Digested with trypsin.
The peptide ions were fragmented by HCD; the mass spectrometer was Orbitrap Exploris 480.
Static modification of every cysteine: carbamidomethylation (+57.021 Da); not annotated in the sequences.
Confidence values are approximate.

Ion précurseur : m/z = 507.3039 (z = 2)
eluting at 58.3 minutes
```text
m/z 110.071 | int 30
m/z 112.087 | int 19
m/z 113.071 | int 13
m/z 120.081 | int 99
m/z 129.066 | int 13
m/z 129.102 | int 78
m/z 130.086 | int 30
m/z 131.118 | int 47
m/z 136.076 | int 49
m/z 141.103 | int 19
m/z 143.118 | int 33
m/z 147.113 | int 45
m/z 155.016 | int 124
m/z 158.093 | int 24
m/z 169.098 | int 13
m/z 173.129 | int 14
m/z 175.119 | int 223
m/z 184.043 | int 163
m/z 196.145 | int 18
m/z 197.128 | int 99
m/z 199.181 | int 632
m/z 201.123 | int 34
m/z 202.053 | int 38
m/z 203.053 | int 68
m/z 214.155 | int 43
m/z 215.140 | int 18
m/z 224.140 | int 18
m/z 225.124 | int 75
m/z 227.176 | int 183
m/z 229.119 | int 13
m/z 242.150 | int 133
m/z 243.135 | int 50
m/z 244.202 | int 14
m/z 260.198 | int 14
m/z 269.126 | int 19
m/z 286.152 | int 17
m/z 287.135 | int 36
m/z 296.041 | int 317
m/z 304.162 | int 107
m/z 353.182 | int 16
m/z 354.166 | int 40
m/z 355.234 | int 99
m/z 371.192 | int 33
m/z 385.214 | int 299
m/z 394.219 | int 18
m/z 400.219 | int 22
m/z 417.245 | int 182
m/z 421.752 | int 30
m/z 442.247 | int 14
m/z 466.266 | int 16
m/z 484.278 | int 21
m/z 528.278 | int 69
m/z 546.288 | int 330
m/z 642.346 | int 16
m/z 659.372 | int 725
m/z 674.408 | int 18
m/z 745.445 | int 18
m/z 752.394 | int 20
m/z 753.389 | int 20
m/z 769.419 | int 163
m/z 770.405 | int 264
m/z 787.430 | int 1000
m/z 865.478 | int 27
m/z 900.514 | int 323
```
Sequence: ILQLEIER
Confidence: confident
Modified residues: none
Elemental formula: C45H80N12O14
Calculated monoisotopic mass: 1012.5917 Da
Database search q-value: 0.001
Order not shown by the fragments: none
Assignments:
112.087,imm R-NH3
158.093,y1-NH3
175.119,y1
199.181,a2
214.155,internal LQ-CO
215.140,internal LE-CO
225.124,internal LE-H2O
227.176,b2
242.150,internal LQ
243.135,internal LE
286.152,y2-H2O
287.135,y2-NH3
304.162,y2
353.182,internal QLE-H2O
355.234,b3
371.192,internal QLE
385.214,y6-H2O++
394.219,y6++
400.219,y3-NH3
417.245,y3
442.247,y7-NH3++
484.278,internal LQLE
528.278,y4-H2O
546.288,y4
642.346,y5-NH3
659.372,y5
769.419,y6-H2O
770.405,y6-NH3
787.430,y6
900.514,y7